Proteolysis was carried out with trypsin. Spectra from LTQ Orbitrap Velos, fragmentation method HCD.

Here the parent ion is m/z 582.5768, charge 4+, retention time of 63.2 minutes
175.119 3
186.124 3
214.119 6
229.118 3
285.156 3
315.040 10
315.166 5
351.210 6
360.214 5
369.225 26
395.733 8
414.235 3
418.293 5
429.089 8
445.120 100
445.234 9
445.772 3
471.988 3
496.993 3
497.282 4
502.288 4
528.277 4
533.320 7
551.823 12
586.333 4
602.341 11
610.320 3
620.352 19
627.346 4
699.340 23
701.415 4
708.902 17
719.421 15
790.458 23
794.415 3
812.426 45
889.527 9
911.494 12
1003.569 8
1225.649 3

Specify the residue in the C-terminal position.
The residue is arginine (R).

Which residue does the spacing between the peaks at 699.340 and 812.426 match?
The residue matching the gap of 113.086 is leucine or isoleucine (L/I), residue mass 113.084.

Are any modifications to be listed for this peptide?
Yes, as follows: an iTRAQ 8-plex tag on the N-terminus.

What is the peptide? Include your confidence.
[iTRAQ8plex]-IDSVAVNVSNLVLDSQPPR
Reliability: 99%

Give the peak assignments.
mz,ion
175.12,y1
186.12,VN-CO internal
214.12,VN internal
229.12,LD internal
285.16,AVN internal
315.17,SNL internal
351.21,y3-H2O
369.23,y3
414.24,VSNL internal
418.29,b1
497.28,y4
533.32,b2
602.34,b3-H2O
620.35,b3
699.34,y6
701.42,b4-H2O
719.42,b4
790.46,b5
794.42,y7-H2O
812.43,y7
889.53,b6
911.49,y8
1003.57,b7
1225.65,y11

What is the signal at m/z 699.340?
At m/z 699.340: y6, corresponding to the last 6 residues (DSQPPR), charge 1+.